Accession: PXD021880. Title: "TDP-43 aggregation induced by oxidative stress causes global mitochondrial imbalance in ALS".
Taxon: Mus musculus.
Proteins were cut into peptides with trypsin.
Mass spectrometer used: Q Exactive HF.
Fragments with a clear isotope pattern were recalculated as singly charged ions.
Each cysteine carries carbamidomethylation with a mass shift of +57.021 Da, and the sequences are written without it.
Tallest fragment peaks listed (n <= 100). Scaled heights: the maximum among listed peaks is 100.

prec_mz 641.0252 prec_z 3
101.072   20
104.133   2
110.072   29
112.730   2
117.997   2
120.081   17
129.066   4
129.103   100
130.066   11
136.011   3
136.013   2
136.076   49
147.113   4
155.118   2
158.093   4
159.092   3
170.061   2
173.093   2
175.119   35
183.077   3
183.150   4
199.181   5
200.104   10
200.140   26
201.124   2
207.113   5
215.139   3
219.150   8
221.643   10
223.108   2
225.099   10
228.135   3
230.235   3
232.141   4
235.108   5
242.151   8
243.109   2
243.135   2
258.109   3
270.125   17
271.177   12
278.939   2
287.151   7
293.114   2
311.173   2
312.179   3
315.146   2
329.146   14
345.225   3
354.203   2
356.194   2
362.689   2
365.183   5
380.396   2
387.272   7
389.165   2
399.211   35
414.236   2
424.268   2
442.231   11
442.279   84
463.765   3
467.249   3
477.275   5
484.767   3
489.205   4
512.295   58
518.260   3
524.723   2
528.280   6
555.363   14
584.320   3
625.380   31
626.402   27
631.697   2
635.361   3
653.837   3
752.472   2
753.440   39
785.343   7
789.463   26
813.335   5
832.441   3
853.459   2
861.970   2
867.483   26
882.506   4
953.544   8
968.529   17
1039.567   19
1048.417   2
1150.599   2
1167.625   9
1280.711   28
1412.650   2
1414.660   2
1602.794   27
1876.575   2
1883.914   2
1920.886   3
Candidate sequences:
1. AKAQELIQATNQILSHR (very high, 99%)
Modifications: none
Formula: C82H141N27O26
Calculated monoisotopic mass: 1920.0541 Da
Cleavages seen: 14 of 16
Protein: Splicing factor, arginine/serine-rich 19 (Scaf1, Q5U4C3)
Neutral mass: 1920.054 Da
Residues the ladder does not order: A1-K2, Q4-E5
Explained peaks: immonium Q 101.072, immonium H 110.072, y1-NH3 158.093, y1 175.119, b2 200.140, b3 271.177, y2 312.179, int AQE 329.146, int NQI 356.194, y3 399.211, int IQAT 414.236, int AQEL 442.231, b9²⁺ 477.275, y8²⁺ 484.767, y4 512.295, b5 528.280, y10²⁺ 584.320, y5 625.380, y6 753.440, y7 867.483, b8 882.506, b9 953.544, y8 968.529, y9 1039.567, y10 1167.625, y11 1280.711